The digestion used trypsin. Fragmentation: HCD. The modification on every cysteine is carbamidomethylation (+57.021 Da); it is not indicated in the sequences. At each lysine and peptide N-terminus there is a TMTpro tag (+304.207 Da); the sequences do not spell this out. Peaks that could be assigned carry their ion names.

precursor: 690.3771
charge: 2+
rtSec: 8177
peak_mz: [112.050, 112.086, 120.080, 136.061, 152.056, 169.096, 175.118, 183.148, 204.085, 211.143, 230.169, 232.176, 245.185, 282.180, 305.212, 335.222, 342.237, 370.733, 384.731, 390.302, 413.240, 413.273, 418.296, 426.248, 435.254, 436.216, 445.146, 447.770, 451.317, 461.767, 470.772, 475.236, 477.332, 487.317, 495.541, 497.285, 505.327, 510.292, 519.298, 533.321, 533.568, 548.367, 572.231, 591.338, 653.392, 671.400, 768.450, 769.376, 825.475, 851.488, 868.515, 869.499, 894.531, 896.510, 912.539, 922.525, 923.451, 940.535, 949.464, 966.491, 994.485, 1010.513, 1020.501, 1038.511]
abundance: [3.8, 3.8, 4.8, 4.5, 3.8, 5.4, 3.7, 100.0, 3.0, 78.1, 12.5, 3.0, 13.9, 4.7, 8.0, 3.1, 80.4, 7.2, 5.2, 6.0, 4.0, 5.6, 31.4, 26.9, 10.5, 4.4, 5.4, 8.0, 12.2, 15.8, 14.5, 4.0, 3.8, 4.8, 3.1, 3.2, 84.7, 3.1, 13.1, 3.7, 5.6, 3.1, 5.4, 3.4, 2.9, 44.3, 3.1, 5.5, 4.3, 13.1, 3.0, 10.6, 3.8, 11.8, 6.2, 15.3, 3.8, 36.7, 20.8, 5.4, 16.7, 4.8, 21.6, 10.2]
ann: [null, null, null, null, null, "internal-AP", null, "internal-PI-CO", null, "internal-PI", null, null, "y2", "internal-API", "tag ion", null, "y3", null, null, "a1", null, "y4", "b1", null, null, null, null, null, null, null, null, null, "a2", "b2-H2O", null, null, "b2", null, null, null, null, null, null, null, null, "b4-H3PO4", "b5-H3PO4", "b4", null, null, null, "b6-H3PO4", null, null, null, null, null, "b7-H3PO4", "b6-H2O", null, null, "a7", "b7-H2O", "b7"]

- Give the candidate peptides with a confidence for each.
  1. LSPS[Phospho]PTAPIL, confident

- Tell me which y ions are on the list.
  y2, y3 and y4.